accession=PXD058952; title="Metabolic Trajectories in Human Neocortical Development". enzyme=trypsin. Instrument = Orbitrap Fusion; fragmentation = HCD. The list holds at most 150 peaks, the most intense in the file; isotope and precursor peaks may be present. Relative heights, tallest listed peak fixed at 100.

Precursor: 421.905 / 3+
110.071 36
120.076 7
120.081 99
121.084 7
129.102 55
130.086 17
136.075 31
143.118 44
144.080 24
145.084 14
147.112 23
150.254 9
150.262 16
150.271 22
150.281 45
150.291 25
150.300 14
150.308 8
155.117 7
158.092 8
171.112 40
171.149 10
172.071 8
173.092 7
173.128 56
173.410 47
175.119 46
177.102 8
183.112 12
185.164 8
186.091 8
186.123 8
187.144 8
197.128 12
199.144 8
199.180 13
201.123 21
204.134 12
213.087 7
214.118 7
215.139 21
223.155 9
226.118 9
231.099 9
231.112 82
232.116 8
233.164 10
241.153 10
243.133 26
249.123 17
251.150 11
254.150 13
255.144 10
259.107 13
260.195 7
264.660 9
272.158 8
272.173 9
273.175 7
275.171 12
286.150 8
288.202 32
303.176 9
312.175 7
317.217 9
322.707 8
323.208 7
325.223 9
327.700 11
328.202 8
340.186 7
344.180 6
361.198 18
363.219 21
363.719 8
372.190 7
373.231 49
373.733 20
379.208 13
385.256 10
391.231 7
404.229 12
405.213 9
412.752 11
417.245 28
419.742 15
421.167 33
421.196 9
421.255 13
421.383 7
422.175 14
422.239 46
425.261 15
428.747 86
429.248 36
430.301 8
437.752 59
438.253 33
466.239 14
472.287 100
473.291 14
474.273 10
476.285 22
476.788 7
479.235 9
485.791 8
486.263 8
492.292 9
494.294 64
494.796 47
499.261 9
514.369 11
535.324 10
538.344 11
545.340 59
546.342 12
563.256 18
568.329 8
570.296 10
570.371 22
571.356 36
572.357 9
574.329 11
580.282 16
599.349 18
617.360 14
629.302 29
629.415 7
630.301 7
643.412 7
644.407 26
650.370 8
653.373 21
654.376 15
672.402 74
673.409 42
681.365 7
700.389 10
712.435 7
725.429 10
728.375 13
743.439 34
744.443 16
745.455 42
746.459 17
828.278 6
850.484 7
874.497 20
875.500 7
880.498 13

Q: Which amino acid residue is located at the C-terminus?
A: Residue: arginine (R).

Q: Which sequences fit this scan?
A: EFLETVKELR (confidence 99%)

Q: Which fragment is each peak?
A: y1 +R 175.119, y2 +L 288.202, y3 +E 417.245, y4 +K 545.340, y5 +V 644.407, y5 2+ 322.707, y6 +T 745.455, y6 2+ 373.231, y7 +E 874.497, y7 2+ 437.752, y8 2+ +L 494.294, y1-NH3 158.092, y4-NH3 2+ 264.660, y7-H2O 2+ 428.747, b2-H2O 259.107, b3-H2O 372.190, a2 249.123, int. LET 344.180, imm F 120.081, imm F 13C 121.084, y6 2+ 13C 373.733, y7-H2O 2+ 13C 429.248, y7 2+ 13C 438.253, y8 2+ 13C 494.796, y4 13C 546.342, y6 13C 746.459, y7 13C 875.500